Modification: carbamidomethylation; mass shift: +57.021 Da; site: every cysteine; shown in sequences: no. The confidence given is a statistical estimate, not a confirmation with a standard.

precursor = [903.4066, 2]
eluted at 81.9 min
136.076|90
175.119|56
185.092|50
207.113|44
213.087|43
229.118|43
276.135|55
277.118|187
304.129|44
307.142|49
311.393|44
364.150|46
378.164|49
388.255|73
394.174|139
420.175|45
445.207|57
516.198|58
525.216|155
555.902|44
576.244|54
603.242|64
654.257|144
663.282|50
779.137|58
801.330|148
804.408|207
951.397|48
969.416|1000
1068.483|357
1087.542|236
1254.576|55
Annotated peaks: {"y2 +CK": 307.142, "y3 +S": 394.174, "y4 +M": 525.216, "y5 +E": 654.257, "y6 +F": 801.330, "y8 +PA": 969.416, "y9 +V": 1068.483, "y11 +SV": 1254.576, "y8-H2O": 951.397, "b3-H2O": 304.129, "int FE": 277.118, "int SFE": 364.150, "int FET": 378.164, "int PAFE": 445.207, "int PAFEM": 576.244, "int PAFEMS": 663.282}
Candidates, best first:
* SSFETSVVPAFEMSCK	99%
Modifications: only the fixed ones
Formula: C78H120N18O27S2
Calculated mass: 1804.8012 Da
Share of listed intensity explained: 68%
Bonds covered: 8 of 15
Organism: Cajanus cajan
Measured neutral mass: 1804.799 Da
Order not shown by the fragments: S1-T5, S6-V7, P9-A10, C15-K16

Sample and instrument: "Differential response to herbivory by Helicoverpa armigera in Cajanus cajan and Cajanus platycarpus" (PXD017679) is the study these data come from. This one is from Cajanus cajan. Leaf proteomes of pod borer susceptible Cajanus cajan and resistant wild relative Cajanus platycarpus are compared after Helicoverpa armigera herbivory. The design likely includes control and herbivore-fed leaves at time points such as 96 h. The sample: material: leaf. The digest was prepared with trypsin. Instrument: Q Exactive HF.